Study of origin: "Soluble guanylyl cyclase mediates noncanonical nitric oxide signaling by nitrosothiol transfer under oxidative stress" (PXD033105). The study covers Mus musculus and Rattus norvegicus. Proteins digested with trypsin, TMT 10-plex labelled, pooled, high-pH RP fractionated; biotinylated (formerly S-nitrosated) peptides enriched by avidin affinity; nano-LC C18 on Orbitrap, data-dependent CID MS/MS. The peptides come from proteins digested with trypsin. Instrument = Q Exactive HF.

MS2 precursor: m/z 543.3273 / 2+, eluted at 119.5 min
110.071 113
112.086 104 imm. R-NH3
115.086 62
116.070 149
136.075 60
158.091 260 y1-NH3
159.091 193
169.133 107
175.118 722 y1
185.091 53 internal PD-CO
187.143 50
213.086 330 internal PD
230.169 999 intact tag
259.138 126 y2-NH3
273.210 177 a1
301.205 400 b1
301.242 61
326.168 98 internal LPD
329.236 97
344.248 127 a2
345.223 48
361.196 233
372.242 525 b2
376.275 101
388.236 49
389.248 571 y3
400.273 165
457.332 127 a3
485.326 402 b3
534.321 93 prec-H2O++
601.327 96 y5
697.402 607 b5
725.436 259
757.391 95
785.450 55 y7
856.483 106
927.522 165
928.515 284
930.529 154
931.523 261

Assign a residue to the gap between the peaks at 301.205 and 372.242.
Gap of 71.037 observed, consistent with residue mass 71.037 for alanine (A).

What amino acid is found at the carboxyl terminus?
R, arginine.

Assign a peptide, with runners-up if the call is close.
  (+229.16)-AALPDLTR: 95%

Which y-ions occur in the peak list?
y1, y3, y5 and y7.

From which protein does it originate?
DnaJ homolog subfamily C member 3 (Dnajc3, Q9R0T3, Rattus norvegicus), residues 89 to 96.

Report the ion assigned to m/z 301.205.
That's b1 at m/z 301.205, in other words the first residue (A), charge 1+.